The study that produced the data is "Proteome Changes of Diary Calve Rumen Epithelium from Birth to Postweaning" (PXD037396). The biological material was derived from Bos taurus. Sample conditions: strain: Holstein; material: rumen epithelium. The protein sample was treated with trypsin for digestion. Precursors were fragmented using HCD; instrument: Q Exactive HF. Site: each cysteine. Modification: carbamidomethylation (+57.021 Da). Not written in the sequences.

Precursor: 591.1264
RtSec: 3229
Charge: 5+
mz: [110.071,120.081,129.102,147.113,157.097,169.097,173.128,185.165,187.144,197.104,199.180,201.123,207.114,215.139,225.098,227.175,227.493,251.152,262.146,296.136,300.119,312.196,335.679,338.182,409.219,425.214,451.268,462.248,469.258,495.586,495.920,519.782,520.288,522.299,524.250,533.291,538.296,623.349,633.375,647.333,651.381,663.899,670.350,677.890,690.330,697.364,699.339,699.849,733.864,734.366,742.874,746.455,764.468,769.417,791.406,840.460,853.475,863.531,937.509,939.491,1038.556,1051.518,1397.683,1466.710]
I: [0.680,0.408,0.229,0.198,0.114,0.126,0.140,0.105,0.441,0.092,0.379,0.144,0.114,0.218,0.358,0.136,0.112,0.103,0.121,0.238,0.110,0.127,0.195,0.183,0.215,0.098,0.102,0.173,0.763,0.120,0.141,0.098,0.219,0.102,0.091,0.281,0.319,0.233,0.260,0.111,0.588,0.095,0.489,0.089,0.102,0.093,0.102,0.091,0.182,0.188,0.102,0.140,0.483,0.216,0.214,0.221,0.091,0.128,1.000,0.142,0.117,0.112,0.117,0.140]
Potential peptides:
1) LLSHSLLVTLASHLPSD(-h2o)FTPAVHASLDK, long shot, 35%
2) LLSHSLLVTLASHLPS(-h2o)DFTPAVHASLDK, long shot, 25%
3) LLSHSLLVT(-h2o)LASHLPSDFTPAVHASLDK, long shot, 15%
4) LLSHSLLVTLAS(-h2o)HLPSDFTPAVHASLDK, long shot, 10%
5) other, long shot, 15%
Annotated peaks (best match):
147.113,y1
462.248,y4
533.291,y5
670.350,y6
335.679,y6^2
769.417,y7
840.460,y8
937.509,y9
469.258,y9^2
1038.556,y10
519.782,y10^2
1466.710,y14
733.864,y14^2
227.175,b2
451.268,b4
538.296,b5
651.381,b6
764.468,b7
863.531,b8
129.102,y1-18
520.288,b5-18
633.375,b6-18
746.455,b7-18
677.890,b13-18^2
199.180,a2
169.097,int. PA
173.128,int. LS-28
187.144,int. TL-28
197.104,int. SH-28
201.123,int. LS
215.139,int. TL
225.098,int. SH
251.152,int. HL
296.136,int. ASH
338.182,int. LSH
409.219,int. LASH
425.214,int. LSHS
110.071,immonium H
120.081,immonium F
734.366,y14^2 isotope